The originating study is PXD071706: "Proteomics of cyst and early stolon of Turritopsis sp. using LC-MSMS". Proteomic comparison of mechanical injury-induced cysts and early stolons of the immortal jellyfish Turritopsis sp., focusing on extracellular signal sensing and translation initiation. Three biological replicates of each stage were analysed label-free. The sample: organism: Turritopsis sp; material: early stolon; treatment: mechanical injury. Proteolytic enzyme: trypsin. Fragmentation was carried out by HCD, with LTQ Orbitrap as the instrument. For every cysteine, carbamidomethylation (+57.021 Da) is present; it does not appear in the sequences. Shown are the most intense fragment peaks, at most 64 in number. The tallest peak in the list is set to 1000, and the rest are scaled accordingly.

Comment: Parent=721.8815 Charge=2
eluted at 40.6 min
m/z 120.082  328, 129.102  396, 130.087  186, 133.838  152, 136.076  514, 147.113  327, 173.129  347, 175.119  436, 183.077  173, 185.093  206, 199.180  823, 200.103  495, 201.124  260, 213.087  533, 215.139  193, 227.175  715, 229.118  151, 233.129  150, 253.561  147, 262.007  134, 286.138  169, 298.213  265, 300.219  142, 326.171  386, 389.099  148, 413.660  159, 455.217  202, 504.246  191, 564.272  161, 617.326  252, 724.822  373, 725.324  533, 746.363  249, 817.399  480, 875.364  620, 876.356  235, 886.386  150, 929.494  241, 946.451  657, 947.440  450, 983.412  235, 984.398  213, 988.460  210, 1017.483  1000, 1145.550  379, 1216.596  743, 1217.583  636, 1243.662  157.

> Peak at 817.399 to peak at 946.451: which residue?
It works out to 129.052, which fits glutamate (E) (residue mass 129.043).

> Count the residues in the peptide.
13 residues long.

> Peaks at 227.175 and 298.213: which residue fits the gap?
Gap of 71.038 observed, consistent with residue mass 71.037 for alanine (A).

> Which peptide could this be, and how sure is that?
ILAQAEAELEAER
Assignment confidence: secure

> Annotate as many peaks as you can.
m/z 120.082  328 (unknown), 129.102  396 (unknown), 130.087  186 (unknown), 133.838  152 (unknown), 136.076  514 (unknown), 147.113  327 (unknown), 173.129  347 (unknown), 175.119  436 (y1), 183.077  173 (unknown), 185.093  206 (unknown), 199.180  823 (a2), 200.103  495 (unknown), 201.124  260 (unknown), 213.087  533 (unknown), 215.139  193 (unknown), 227.175  715 (b2), 229.118  151 (unknown), 233.129  150 (unknown), 253.561  147 (unknown), 262.007  134 (unknown), 286.138  169 (unknown), 298.213  265 (b3), 300.219  142 (unknown), 326.171  386 (unknown), 389.099  148 (unknown), 413.660  159 (unknown), 455.217  202 (unknown), 504.246  191 (y4), 564.272  161 (y10-H2O²⁺), 617.326  252 (y5), 724.822  373 (unknown), 725.324  533 (unknown), 746.363  249 (y6), 817.399  480 (y7), 875.364  620 (unknown), 876.356  235 (unknown), 886.386  150 (unknown), 929.494  241 (unknown), 946.451  657 (y8), 947.440  450 (unknown), 983.412  235 (unknown), 984.398  213 (unknown), 988.460  210 (unknown), 1017.483  1000 (y9), 1145.550  379 (y10), 1216.596  743 (y11), 1217.583  636 (unknown), 1243.662  157 (unknown).

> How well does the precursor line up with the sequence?
The error is +5.0 ppm relative to the theoretical m/z of 721.8779.

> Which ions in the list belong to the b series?
b2 and b3.

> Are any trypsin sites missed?
Count: 0.